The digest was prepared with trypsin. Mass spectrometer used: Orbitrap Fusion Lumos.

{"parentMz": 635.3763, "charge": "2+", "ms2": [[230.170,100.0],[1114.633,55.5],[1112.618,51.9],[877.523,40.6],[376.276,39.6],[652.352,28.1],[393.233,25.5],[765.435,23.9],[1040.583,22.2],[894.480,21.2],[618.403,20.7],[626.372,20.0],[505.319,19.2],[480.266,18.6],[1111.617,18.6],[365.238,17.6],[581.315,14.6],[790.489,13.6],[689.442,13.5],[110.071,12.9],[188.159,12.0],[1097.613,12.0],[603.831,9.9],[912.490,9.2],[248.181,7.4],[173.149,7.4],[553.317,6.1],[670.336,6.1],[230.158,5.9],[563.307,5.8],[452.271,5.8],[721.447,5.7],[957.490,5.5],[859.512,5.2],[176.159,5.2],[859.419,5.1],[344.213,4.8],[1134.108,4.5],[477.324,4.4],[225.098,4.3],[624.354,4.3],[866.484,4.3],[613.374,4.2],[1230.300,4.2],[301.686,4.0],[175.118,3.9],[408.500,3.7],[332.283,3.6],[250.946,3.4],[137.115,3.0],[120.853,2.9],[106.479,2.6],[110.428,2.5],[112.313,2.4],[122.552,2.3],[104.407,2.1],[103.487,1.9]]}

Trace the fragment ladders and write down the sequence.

Precursor m/z 635.3763, charge 2+, neutral mass 1268.738 Da.

y series, read from the C-terminus, starting from water plus a proton (19.018):
y1 376.276: +357.258 = K(+229.16)
y2 505.319: +129.043 = E
y3 618.403: +113.084 = L/I
y4 689.442: +71.039 = A
y5 790.489: +101.047 = T
y6 877.523: +87.034 = S
Remainder from the last y ion to MH+: 392.22 = Y with the terminal +229.16

The b-ion series, read from the N-terminus, with a start of 1.007 (one proton):
b1 393.233: +392.226 = Y with the terminal +229.16
b2 480.266: +87.033 = S
b3 581.315: +101.049 = T
b4 652.352: +71.037 = A
b5 765.435: +113.083 = L/I
b6 894.480: +129.045 = E
The last b ion falls 357.25 short of MH+ minus water, which corresponds to K(+229.16)

The peptide assignment is (+229.16)-YSTALEK(+229.16), for which the calculated mass is 1268.738 Da. Caveat: nothing in these steps tells L from I.

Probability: 99%
Peak identities: whole tag = 230.170, a1 = 365.238, y1 = 376.276, b1 = 393.233, a2 = 452.271, b2 = 480.266, y2 = 505.319, a3 = 553.317, b3-H2O = 563.307, b3 = 581.315, y3 = 618.403, a4 = 624.354, precursor-H2O 2+ = 626.372, b4 = 652.352, y4 = 689.442, b5 = 765.435, y5 = 790.489, y6-H2O = 859.512, a6 = 866.484, y6 = 877.523, b6 = 894.480